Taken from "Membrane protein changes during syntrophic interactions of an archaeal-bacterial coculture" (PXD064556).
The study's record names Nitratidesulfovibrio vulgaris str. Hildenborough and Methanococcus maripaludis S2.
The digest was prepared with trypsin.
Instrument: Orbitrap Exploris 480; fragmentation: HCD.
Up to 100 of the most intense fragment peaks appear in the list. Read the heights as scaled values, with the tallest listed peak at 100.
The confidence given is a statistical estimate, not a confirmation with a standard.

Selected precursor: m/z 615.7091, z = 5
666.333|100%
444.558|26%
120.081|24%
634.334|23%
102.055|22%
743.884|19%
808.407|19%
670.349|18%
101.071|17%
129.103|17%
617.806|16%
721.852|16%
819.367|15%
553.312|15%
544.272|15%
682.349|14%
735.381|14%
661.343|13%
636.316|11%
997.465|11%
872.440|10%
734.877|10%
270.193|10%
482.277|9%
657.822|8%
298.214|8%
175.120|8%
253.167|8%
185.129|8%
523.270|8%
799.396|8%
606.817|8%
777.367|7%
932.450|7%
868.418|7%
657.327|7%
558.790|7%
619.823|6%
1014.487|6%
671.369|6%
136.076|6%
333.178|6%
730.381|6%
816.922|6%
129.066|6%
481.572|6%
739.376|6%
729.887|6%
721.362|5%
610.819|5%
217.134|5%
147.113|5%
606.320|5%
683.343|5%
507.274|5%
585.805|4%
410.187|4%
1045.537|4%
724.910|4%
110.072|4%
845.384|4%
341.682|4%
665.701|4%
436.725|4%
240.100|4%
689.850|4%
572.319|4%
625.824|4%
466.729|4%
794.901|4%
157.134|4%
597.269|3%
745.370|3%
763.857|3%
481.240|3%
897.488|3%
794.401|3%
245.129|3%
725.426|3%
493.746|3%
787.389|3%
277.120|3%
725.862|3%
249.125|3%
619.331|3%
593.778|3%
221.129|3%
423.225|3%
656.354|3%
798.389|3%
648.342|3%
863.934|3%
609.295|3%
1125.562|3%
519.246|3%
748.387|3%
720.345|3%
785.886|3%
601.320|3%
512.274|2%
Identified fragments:
  101.071 imm Q
  102.055 imm E
  110.072 imm H
  120.081 imm F
  175.120 y1
  217.134 int(PF-CO)
  221.129 int(TF-CO)
  245.129 int(PF)
  249.125 int(TF)
  253.167 b2-NH3
  270.193 b2
  277.120 int(FE)
  341.682 b6++
  436.725 y7++
  444.558 y11+++
  482.277 b4
  493.746 y8++
  507.274 y4
  512.274 y9-CH4SO++
  544.272 y9++
  553.312 b5
  572.319 y5-CH4SO
  585.805 y10-CH4SO++
  609.295 y10-NH3++
  610.819 b11-H2O++
  617.806 y10++
  619.823 b11++
  634.334 y11-CH4SO++
  636.316 y5
  657.327 y11-H2O++
  657.822 y11-NH3++
  661.343 b12-H2O++
  666.333 y11++
  670.349 b12++
  682.349 b6
  721.362 b7-H2O
  721.852 y12-NH3++
  734.877 b13-H2O++
  735.381 y6
  739.376 b7
  743.884 b13++
  785.886 y13-H2O++
  798.389 y20+++
  799.396 b14-H2O++
  808.407 b14++
  868.418 b8
  872.440 y7
  997.465 b9
  1125.562 b10
Peptide candidates: {"IRPDAEGEEKLTFEQPFTNHVEGM(+15.99)KR": "very strong"}
Share of listed intensity explained: 69% | Observed mass: 3073.509 Da | Order not fixed by the main ion series: I1-R2, P3-D4, G23-K25